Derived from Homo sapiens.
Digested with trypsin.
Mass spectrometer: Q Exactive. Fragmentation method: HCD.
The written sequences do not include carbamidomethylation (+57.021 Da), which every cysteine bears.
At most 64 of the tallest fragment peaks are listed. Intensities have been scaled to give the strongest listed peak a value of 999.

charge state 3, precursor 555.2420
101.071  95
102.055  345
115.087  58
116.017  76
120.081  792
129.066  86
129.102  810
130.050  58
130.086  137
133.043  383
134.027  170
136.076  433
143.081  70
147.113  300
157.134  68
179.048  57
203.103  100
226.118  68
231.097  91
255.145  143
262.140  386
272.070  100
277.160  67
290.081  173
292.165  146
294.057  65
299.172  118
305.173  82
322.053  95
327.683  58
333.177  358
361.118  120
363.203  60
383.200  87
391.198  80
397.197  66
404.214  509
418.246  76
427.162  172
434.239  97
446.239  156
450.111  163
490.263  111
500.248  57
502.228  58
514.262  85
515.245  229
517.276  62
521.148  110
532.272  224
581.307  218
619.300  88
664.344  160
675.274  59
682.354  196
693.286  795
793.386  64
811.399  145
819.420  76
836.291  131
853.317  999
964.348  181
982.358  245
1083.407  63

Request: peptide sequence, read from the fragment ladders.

Precursor (3+) at m/z 555.2420: neutral mass 1662.704 Da.

y ladder, read from the C-terminal end, beginning with water plus a proton (19.018):
y1 147.113: +128.095 = K
y2 262.140: +115.027 = D
y3 333.177: +71.037 = A
y4 404.214: +71.037 = A
y6 693.286: +289.072 = possibly C(+57.02) + E
y7 853.317: +160.031 = C(+57.02)
y8 982.358: +129.041 = E
y9 1083.407: +101.049 = T
The last y ion falls 580.30 short of MH+, which corresponds to an unassigned stretch

b ions: N-terminus first, starting mass one proton (1.007):
b2 292.165: +291.158 = possibly K + Y
b3 363.203: +71.038 = A
b4 434.239: +71.036 = A
b5 581.307: +147.068 = F
b6 682.354: +101.047 = T
b7 811.399: +129.045 = E

That gives <291.158>AAFTEC<289.072>AADK; these steps do not settle the rest.

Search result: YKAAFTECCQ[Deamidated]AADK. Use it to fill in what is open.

The gap of 291.158 is YK, calculated 291.158.
The gap of 289.072 is C[Carbamidomethyl]Q[Deamidated], calculated 289.073.
The whole peptide comes to 1662.702 Da, against 1662.704 measured.

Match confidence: very strong
Marked peaks:
853.317	y7
129.102	y1-H2O
693.286	y6
120.081	imm(F)
404.214	y4
136.076	imm(Y)
262.140	y2
133.043	imm(C(cam))
333.177	y3
102.055	imm(E)
147.113	y1
982.358	y8
515.245	y5-H2O
581.307	b5
682.354	b6
964.348	y8-H2O
290.081	int(EC)
427.162	y7++
450.111	int(ECC)
664.344	b6-H2O
292.165	b2
811.399	b7
130.086	y1-NH3
836.291	y7-NH3
361.118	int(CQ[Deamidated]A)
521.148	int(CCQ[Deamidated]A)
272.070	int(EC-H2O)
203.103	int(TE-CO)
434.239	b4
231.097	int(TE)
391.198	int(AAFT)
418.246	int(KAAF)
143.081	int(AA)
397.197	b7-H2O++
793.386	b7-H2O
1083.407	y9
363.203	b3
675.274	y6-H2O
115.087	int(AA-CO)